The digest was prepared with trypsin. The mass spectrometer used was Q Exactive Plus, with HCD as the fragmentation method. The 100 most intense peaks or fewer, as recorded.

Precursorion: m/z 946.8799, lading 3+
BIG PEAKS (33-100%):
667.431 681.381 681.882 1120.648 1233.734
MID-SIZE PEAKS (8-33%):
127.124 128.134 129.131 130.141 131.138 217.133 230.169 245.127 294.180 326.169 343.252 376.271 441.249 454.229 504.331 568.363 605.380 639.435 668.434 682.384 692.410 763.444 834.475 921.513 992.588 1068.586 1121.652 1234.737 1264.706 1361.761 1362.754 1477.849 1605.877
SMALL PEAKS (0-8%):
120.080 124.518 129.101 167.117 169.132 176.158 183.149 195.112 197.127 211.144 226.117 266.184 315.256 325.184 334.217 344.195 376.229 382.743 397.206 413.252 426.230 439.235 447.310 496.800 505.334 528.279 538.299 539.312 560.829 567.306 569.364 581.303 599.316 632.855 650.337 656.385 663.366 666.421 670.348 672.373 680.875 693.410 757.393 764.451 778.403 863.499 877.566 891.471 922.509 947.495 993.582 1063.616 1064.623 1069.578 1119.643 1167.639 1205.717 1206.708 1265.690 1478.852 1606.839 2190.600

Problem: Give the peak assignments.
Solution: 376.271 y1, 447.310 y2, 504.331 y3, 605.380 y4, 692.410 y5, 763.444 y6, 834.475 y7, 921.513 y8, 1068.586 y9, 1167.639 y10, 1264.706 y11, 632.855 y11 2+, 1361.761 y12, 681.381 y12 2+, 1605.877 y14, 343.252 b1, 568.363 b3, 667.431 b4, 877.566 b6, 992.588 b7, 1120.648 b9, 1233.734 b10, 1477.849 b12, 672.373 y12-H2O 2+, 315.256 a1, 639.435 a4, 167.117 int. PP-CO, 169.132 int. VP-CO, 183.149 int. PL-CO, 195.112 int. PP, 197.127 int. VP, 211.144 int. PL, 217.133 int. PF-CO, 226.117 int. PQ, 245.127 int. PF, 294.180 int. PPV, 325.184 int. PQV, 326.169 int. PLD, 344.195 int. PVF, 397.206 int. PLDA, 441.249 int. FPPV, 454.229 int. PLDAG, 528.279 int. PPVFS, 538.299 int. PFPPV, 567.306 int. PLDAGI, 599.316 int. PPVFSA, 120.080 F immonium, 230.169 cleaved tag, 127.124 reporter, 128.134 reporter, 129.131 reporter, 130.141 reporter, 131.138 reporter, 505.334 y3 iso1, 569.364 b3 iso1, 668.434 b4 iso1, 681.882 y12 2+ iso1, 682.384 y12 2+ iso2, 693.410 y5 iso1, 764.451 y6 iso1, 922.509 y8 iso1, 1121.652 b9 iso1, 1234.737 b10 iso1, 1362.754 y12 iso1, 1478.852 b12 iso1

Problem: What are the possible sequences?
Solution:
1) (+229.16)-LPQVPLDAGIPFPPVFSAASTGAK(+229.16) - 0.99

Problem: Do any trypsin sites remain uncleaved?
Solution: No, none.

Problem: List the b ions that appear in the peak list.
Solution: b1, b3, b4, b6, b7, b9, b10 and b12.